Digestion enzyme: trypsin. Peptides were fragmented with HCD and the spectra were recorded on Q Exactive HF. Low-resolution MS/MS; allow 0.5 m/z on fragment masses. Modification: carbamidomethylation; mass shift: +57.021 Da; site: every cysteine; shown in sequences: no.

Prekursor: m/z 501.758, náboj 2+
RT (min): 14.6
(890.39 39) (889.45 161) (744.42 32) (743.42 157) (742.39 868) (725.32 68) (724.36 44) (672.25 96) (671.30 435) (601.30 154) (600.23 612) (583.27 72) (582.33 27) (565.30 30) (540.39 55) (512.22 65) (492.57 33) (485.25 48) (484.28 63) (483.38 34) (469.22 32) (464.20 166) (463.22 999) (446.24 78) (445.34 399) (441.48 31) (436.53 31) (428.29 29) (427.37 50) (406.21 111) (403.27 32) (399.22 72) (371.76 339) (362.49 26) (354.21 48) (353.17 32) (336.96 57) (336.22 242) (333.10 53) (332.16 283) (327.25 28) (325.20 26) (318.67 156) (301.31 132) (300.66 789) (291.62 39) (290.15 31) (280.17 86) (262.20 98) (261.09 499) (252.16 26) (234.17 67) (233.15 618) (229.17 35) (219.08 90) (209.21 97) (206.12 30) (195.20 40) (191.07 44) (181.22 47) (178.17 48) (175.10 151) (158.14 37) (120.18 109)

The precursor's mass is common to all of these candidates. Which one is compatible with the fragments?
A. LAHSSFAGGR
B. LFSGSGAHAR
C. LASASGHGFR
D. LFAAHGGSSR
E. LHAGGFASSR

Select D (LFAAHGGSSR).

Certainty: firm
What each peak is: imm. F = 120.18, y1-NH3 = 158.14, y1 = 175.10, a2 = 233.15, b2 = 261.09, y6++ = 300.66, b3 = 332.16, y7++ = 336.22, y8++ = 371.76, b4 = 403.27, y4 = 406.21, y9++ = 445.34, y5 = 463.22, y5 iso1 = 464.20, b5 = 540.39, y6-H2O = 582.33, y6-NH3 = 583.27, y6 = 600.23, y6 iso1 = 601.30, y7 = 671.30, y7 iso1 = 672.25, y8-NH3 = 725.32, y8 = 742.39, y8 iso1 = 743.42, y9 = 889.45, y9 iso1 = 890.39